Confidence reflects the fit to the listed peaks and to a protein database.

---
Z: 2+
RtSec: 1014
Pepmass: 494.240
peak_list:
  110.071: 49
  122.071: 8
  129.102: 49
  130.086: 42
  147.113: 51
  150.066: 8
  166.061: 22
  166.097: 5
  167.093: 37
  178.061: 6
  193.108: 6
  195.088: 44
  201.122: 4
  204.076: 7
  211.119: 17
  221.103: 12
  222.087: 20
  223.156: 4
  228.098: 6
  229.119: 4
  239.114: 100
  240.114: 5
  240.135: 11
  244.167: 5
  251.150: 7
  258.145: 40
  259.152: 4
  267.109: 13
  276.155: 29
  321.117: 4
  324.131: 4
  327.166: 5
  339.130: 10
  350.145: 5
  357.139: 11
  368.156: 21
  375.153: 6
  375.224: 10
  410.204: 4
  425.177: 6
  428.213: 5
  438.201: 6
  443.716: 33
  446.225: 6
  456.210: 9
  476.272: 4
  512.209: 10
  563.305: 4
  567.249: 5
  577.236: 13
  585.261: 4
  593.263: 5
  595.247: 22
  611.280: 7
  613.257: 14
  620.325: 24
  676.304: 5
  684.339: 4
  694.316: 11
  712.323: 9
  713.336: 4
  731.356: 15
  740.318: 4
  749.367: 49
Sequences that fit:
1) THEGSTVEK | 99%
PTMs: none | Bonds covered: 8 of 8 | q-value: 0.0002 | Observed mass: 986.465 Da | Residues the ladder does not order: none
Assigned peaks:
* 110.071 = imm H
* 129.102 = y1-H2O+
* 130.086 = y1-NH3+
* 147.113 = y1+
* 201.122 = internal-TV
* 211.119 = a2+
* 221.103 = b2-H2O+
* 229.119 = internal-VE
* 239.114 = b2+
* 258.145 = y2-H2O+
* 267.109 = internal-HE
* 276.155 = y2+
* 324.131 = internal-HEG
* 350.145 = b3-H2O+
* 368.156 = b3+
* 375.153 = internal-EGST
* 375.224 = y3+
* 425.177 = b4+
* 443.716 = y8++
* 476.272 = y4+
* 512.209 = b5+
* 563.305 = y5+
* 585.261 = a6+
* 595.247 = b6-H2O+
* 613.257 = b6+
* 620.325 = y6+
* 694.316 = b7-H2O+
* 712.323 = b7+
* 731.356 = y7-H2O+
* 749.367 = y7+

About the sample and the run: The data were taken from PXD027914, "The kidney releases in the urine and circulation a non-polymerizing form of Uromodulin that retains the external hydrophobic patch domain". The sample under study is from Homo sapiens. Proteolytic enzyme: trypsin. Fragmentation method: HCD.